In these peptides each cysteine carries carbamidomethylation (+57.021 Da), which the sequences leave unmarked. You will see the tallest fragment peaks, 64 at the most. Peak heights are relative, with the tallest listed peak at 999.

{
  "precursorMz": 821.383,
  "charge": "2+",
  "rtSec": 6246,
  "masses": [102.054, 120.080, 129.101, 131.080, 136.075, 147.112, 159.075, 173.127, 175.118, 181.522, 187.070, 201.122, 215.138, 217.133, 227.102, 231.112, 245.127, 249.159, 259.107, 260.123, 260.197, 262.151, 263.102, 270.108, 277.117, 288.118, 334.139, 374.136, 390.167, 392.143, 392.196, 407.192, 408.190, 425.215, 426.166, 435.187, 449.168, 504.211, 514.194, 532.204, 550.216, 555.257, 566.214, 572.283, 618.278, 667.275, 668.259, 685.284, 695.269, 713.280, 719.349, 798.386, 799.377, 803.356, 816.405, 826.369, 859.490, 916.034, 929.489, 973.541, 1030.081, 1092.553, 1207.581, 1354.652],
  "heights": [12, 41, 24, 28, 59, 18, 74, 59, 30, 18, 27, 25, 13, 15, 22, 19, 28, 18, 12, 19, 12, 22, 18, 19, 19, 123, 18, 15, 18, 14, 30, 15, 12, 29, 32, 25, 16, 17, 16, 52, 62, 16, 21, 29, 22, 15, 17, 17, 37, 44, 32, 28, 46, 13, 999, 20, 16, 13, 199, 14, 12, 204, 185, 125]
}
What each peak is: y(1) +R at 175.118, y(2) +S at 262.151, y(3) +Y at 425.215, y(4) +F at 572.283, y(5) +F at 719.349, y(6) +P at 816.405, y(7) +I at 929.489, y(8) +Y at 1092.553, y(9) +D at 1207.581, y(10) +F at 1354.652, b(2) +TG at 159.075, b(3) +E at 288.118, b(4) +F at 435.187, b(5) +D at 550.216, b(6) +Y at 713.280, b(7) +I at 826.369, y(2)-NH3 at 245.127, y(3)-NH3 at 408.190, y(4)-NH3 at 555.257, y(6)-H2O at 798.386, y(6)-NH3 at 799.377, b(3)-H2O at 270.108, b(5)-H2O at 532.204, b(6)-H2O at 695.269, a(2) at 131.080, a(3) at 260.123, a(4) at 407.192, a(6) at 685.284, int GE at 187.070, int EF-H2O at 259.107, int FD at 263.102, int EF at 277.117, int GEF at 334.139, int EFD-H2O at 374.136, int EFD at 392.143, int PFF at 392.196, int FDY at 426.166, int GEFD at 449.168, E immonium at 102.054, F immonium at 120.080, Y immonium at 136.075
Peptide candidates:
- TGEFDYIPFFYSR (99%)
Modified residues: none | Explained intensity: 87% | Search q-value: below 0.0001 | Protein: monodehydroascorbate reductase (NADH) (KIW84_035069, A0A9D5B5F5) | Residues: 334-346 | Taxon: Pisum sativum | Observed mass: 1640.751 Da | Order taken from the database: T1-G2

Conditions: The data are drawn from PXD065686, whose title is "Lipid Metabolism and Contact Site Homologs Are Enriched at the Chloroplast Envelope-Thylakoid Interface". Source species: Lathyrus oleraceus. Conditions of this sample: material: chloroplast membrane fraction; extract: sucrose gradient membrane fraction, in-gel tryptic digest. Digested with trypsin. For these measurements the instrument was Orbitrap Eclipse.